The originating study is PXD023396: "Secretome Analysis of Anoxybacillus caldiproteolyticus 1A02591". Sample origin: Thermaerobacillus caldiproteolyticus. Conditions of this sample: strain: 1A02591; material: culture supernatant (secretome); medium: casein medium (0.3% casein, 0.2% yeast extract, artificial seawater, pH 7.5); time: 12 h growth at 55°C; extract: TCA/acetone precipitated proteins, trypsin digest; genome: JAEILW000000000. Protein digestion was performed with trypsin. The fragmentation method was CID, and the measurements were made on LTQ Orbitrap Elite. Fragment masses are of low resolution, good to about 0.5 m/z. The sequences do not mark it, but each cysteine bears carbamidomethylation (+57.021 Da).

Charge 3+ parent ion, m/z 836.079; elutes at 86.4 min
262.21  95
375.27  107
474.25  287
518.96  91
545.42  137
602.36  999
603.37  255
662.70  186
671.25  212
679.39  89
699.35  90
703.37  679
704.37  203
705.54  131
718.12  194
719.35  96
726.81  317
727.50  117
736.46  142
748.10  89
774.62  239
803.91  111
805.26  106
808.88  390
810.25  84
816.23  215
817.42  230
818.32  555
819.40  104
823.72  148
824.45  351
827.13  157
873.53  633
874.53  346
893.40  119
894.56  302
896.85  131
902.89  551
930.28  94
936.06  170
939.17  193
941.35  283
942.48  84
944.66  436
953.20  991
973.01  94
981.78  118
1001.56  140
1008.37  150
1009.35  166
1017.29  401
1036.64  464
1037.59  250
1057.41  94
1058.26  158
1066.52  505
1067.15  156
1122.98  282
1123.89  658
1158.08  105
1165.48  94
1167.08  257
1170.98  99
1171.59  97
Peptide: DFDHALEIANNTEYGLTGAVISR (99%)
Calculated monoisotopic mass: 2505.2136 Da
Intensity explained: 56%
Precursor neutral mass: 2505.215 Da
Residues whose order the peaks leave open: D1-L6, E7-I8, N10-T12, G15-L16, S22-R23
Fragment assignments:
262.21  95 "y2"
375.27  107 "y3"
474.25  287 "y4"
518.96  91 "y10++"
545.42  137 "y5"
602.36  999 "y6"
603.37  255 "y6 13C"
662.70  186 "n/a"
671.25  212 "b12++ or a6"
679.39  89 "n/a"
699.35  90 "b6"
703.37  679 "y7"
704.37  203 "y7 13C"
705.54  131 "n/a"
718.12  194 "n/a"
719.35  96 "n/a"
726.81  317 "b13-H2O++"
727.50  117 "n/a"
736.46  142 "n/a"
748.10  89 "y14++"
774.62  239 "n/a"
803.91  111 "n/a"
805.26  106 "n/a"
808.88  390 "n/a"
810.25  84 "n/a"
816.23  215 "n/a"
817.42  230 "b14++"
818.32  555 "n/a"
819.40  104 "n/a"
823.72  148 "n/a"
824.45  351 "n/a"
827.13  157 "n/a"
873.53  633 "y9"
874.53  346 "y9 13C"
893.40  119 "b16-H2O++"
894.56  302 "n/a"
896.85  131 "n/a"
902.89  551 "b16++"
930.28  94 "n/a"
936.06  170 "n/a"
939.17  193 "n/a"
941.35  283 "b8"
942.48  84 "b8 13C"
944.66  436 "n/a"
953.20  991 "b17++"
973.01  94 "n/a"
981.78  118 "n/a"
1001.56  140 "n/a"
1008.37  150 "n/a"
1009.35  166 "n/a"
1017.29  401 "b19++"
1036.64  464 "y10"
1037.59  250 "y10 13C"
1057.41  94 "b20-H2O++"
1058.26  158 "n/a"
1066.52  505 "b20++"
1067.15  156 "n/a"
1122.98  282 "b21++ or y21++"
1123.89  658 "n/a"
1158.08  105 "n/a"
1165.48  94 "y11"
1167.08  257 "n/a"
1170.98  99 "n/a"
1171.59  97 "n/a"